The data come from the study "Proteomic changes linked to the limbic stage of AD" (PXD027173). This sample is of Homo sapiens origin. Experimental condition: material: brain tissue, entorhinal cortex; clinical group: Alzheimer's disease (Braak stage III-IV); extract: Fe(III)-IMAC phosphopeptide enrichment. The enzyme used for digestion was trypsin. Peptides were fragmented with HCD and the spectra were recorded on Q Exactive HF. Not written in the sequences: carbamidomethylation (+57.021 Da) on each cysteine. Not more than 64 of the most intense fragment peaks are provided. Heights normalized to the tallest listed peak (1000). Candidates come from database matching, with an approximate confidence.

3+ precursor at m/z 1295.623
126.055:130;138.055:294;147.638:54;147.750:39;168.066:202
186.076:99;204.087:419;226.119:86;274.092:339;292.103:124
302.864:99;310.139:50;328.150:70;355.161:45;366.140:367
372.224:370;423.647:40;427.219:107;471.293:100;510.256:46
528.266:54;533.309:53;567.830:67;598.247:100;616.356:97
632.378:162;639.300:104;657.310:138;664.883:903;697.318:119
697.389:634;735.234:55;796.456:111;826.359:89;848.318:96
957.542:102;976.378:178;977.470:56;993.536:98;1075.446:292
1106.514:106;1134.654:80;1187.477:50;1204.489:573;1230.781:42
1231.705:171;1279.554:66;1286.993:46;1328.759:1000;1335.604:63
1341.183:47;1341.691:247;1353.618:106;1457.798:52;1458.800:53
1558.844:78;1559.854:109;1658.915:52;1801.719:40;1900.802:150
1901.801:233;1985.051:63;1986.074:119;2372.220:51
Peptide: S(ph)HSLDDLQVEPGAEQDVPTEVTEPPPQIVPEVPQK
Assignment confidence: likely
Close rivals: SHS(ph)LDDLQVEPGAEQDVPTEVTEPPPQIVPEVPQK [long shot]
The peaks do not settle the modification site.
Peaks accounted for under the best match:
1328.759,y12+
664.883,y12++
697.389,y6+
1204.489,b10+
372.224,y3+
1075.446,b9+
1901.801,b17+ iso1
976.378,b8+
1231.705,y11+
632.378,internal PPPQIV
1900.802,b17+
657.310,internal PTEVTE
796.456,y7+
1559.854,y14+ iso1
427.219,internal VPTE
1106.514,b10-H3PO4+
471.293,y4+
598.247,internal PGAEQD
616.356,y11++
848.318,b7+
226.119,internal PQ
1134.654,y10+
1558.844,y14+
328.150,internal PTE
567.830,y10++
1985.051,y18+
977.470,b9-H3PO4+
735.234,b6+
528.266,internal PTEVT
1458.800,y13+ iso1
533.309,internal PPPQI
1457.798,y13+
310.139,internal PTE-H2O
1341.183,y25++
355.161,internal EPGA
1801.719,b16+